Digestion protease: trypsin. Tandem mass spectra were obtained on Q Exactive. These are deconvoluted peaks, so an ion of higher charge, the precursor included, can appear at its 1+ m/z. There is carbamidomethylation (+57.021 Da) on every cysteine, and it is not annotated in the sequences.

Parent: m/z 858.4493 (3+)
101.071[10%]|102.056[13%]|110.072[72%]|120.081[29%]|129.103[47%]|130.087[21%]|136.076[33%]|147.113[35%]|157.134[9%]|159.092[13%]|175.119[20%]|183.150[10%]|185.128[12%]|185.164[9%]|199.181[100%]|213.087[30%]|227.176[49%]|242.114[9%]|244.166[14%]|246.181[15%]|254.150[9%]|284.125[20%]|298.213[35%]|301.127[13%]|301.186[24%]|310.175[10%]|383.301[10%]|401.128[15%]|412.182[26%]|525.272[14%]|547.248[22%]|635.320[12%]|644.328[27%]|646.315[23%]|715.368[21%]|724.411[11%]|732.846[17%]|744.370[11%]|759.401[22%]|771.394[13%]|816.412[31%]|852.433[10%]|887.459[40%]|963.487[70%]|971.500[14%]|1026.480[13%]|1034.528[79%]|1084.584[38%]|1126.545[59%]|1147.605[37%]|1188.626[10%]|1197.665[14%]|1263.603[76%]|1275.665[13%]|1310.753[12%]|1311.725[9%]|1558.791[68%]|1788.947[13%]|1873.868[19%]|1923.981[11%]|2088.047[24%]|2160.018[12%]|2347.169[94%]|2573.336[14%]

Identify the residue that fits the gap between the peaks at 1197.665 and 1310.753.
A residue mass of 113.084, that of leucine or isoleucine (L/I), matches the observed gap of 113.088.

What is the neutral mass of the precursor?
2572.326 Da, calculated as (m/z − 1.00728) × 3.

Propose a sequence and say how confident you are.
IITSAYHAINLIHYFTAGPDEVK
Conf.: near certain, 98%

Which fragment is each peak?
199.181 (a2), 2347.169 (y21), 1263.603 (y11), 110.072 (imm H), 963.487 (y9), 1126.545 (y10), 227.176 (b2), 129.103 (y1-18), 1084.584 (b10), 147.113 (y1), 136.076 (imm Y), 816.412 (y8), 213.087 (PD internal), 120.081 (imm F), 644.328 (y6), 2088.047 (y18), 715.368 (y7), 130.087 (y1-17), 246.181 (y2), 2573.336 (prec), 1197.665 (b11), 102.056 (imm E), 185.128 (AI internal), 1310.753 (b12), 724.411 (b13^2), 157.134 (AI-28 internal)

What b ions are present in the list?
b2, b10, b11, b12 and b13.

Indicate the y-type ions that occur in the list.
y1, y2, y6, y7, y8, y9, y10, y11, y18 and y21.

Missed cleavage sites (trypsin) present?
Count: 0.